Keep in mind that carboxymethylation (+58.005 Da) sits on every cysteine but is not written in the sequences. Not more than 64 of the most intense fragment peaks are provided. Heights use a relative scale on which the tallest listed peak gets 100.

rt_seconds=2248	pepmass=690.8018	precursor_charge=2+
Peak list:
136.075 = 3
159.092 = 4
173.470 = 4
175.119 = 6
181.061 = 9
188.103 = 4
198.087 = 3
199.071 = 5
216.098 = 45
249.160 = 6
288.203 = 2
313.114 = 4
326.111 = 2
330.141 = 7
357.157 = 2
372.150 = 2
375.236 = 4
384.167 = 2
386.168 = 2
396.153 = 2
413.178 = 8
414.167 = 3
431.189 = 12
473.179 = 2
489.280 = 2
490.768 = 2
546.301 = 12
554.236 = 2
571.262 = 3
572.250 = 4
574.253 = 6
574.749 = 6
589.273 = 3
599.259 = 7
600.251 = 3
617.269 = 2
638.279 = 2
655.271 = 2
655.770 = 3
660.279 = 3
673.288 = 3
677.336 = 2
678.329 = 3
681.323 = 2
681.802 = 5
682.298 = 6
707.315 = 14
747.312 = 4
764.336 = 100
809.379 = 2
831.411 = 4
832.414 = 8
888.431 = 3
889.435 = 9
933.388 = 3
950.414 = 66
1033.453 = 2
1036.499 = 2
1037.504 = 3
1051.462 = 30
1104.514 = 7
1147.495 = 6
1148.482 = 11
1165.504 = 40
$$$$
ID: SQNTWGCGNSLR
Match probability: 99%
Modified residues: only the fixed ones; Chemical formula: C55H85N19O21S
Peak annotations:
- 159.09: Imm-W
- 175.12: y1
- 188.10: a2
- 198.09: b2-H2O
- 199.07: b2-NH3
- 216.10: b2
- 288.20: y2
- 313.11: b3-NH3
- 330.14: b3
- 375.24: y3
- 413.18: b4-H2O
- 414.17: b4-NH3
- 431.19: b4
- 489.28: y4
- 546.30: y5
- 574.25: y10-H2O(2+)
- 574.75: y10-NH3(2+)
- 589.27: a5
- 599.26: b5-H2O
- 617.27: b5
- 638.28: y11-H2O(2+)
- 681.80: precursor-H2O(2+)
- 682.30: precursor-H2O(2+) isotope
- 707.32: y6
- 747.31: y7-NH3
- 764.34: y7
- 933.39: y8-NH3
- 950.41: y8
- 1033.45: y9-H2O
- 1051.46: y9
- 1147.50: y10-H2O
- 1148.48: y10-NH3
- 1165.50: y10

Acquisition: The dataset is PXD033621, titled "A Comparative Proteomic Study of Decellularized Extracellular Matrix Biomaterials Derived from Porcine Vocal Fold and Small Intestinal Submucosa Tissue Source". The sample under study is from Sus scrofa. Sample details: material: vocal fold; treatment: native (not decellularized). The protease here was trypsin. Instrument of acquisition: Orbitrap Fusion.